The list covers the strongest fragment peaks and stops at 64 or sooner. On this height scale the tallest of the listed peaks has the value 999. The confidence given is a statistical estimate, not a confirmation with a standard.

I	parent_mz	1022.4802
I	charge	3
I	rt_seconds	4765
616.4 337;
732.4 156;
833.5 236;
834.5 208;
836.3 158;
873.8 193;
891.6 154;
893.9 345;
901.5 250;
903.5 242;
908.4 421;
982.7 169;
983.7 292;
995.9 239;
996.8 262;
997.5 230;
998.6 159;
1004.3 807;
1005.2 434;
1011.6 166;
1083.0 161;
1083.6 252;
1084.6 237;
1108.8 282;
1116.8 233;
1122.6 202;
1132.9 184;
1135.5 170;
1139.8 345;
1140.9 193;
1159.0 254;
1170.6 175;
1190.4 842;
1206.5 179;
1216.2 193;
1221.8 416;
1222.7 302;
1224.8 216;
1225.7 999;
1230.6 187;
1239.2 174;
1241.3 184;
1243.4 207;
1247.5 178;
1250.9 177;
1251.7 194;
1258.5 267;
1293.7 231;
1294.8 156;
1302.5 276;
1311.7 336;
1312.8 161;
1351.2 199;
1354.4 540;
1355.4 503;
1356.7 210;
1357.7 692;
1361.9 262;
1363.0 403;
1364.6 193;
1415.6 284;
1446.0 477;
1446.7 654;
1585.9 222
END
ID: TPVFAPATVQEAVDMIM[Oxidation]EAFDVADYYR (35%) or TPVFAPATVQEAVDM[Oxidation]IMEAFDVADYYR (20%)
Same sequence; the site is what is uncertain.
Neutral mass: 3064.419 Da
What each peak is for the first candidate: 616.4: y4, 901.5: y7, 1311.7: b13, 836.3: b16²⁺, 1190.4: b22²⁺, 1225.7: b23²⁺, 1364.6: b25²⁺, 1446.0: b26²⁺, 1230.6: y10-H2O, 1293.7: b13-H2O, 1294.8: b13-H2O isotope, 1312.8: b13 isotope

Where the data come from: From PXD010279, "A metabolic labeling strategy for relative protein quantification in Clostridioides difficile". Sampled organism(s): Clostridioides difficile 630. Sample conditions: strain: 630Δerm; material: cells; extract: cytosolic protein fraction; medium: brain heart infusion (BHI) complex medium; time: late exponential phase; internal standard: 15N-labelled cells grown on 15N-CDCM. Proteolysis: trypsin. Instrument: LTQ Orbitrap Velos; fragmentation: CID. Fragments were measured at unit resolution, so match them within 0.5 m/z.